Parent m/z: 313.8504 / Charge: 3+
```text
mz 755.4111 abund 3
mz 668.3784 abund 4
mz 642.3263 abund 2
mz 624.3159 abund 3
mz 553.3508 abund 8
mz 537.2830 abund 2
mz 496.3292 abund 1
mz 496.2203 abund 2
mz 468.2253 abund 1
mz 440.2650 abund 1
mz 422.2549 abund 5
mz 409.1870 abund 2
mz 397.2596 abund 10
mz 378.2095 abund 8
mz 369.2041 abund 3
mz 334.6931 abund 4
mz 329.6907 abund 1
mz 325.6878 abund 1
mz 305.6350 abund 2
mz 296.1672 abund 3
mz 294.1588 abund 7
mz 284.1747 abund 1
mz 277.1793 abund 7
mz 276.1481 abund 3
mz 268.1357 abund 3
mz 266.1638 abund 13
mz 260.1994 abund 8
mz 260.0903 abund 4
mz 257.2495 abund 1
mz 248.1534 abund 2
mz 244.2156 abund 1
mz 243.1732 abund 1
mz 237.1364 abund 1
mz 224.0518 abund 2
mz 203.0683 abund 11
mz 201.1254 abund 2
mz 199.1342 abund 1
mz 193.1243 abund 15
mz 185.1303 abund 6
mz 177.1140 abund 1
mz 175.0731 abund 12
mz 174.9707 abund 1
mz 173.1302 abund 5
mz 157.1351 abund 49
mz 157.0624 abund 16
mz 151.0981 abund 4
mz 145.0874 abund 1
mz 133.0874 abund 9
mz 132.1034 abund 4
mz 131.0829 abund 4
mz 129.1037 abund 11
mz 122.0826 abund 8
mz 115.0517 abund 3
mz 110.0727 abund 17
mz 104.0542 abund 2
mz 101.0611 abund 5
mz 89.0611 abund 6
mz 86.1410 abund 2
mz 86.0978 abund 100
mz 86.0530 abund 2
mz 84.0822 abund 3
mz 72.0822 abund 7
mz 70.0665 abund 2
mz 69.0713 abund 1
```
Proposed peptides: {"ALSDGVHKI": 0.99}
Formula: C41H70N12O13; Mass error: +11.5 ppm; Explained intensity: 71%; Cleavages seen: 7 of 8; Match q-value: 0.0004; Taxon: Homo sapiens; Neutral mass: 938.529 Da; Residues whose order the peaks leave open: A1-L2
Fragment matches: 86.0978: imm(L/I); 157.1351: a2; 110.0727: imm(H); 266.1638: HK internal; 175.0731: SD-CO internal; 203.0683: SD internal; 397.2596: y3; 378.2095: y7^2+; 260.1994: y2; 553.3508: y5; 294.1588: GVH internal; 277.1793: y5^2+; 72.0822: imm(V); 185.1303: b2; 422.2549: GVHK internal; 173.1302: LS-CO internal; 334.6931: y6^2+; 260.0903: SDG internal; 132.1034: y1; 668.3784: y6; 369.2041: y7-H2O^2+; 84.0822: imm(K-NH3); 755.4111: y7; 409.1870: DGVH internal; 201.1254: LS internal; 243.1732: y2-NH3; 199.1342: y3^2+; 237.1364: VH internal; 325.6878: y6-H2O^2+; 496.3292: y4

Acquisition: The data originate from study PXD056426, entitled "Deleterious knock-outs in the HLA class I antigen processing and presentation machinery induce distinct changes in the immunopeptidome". Taxon: Homo sapiens. Sample conditions: strain: HAP1; material: cultured cells; extract: HLA class I immunopeptides (W6/32 immunoprecipitation). Undigested sample; no protease applied. The mass spectrometer used was Q Exactive HF, with HCD as the fragmentation method.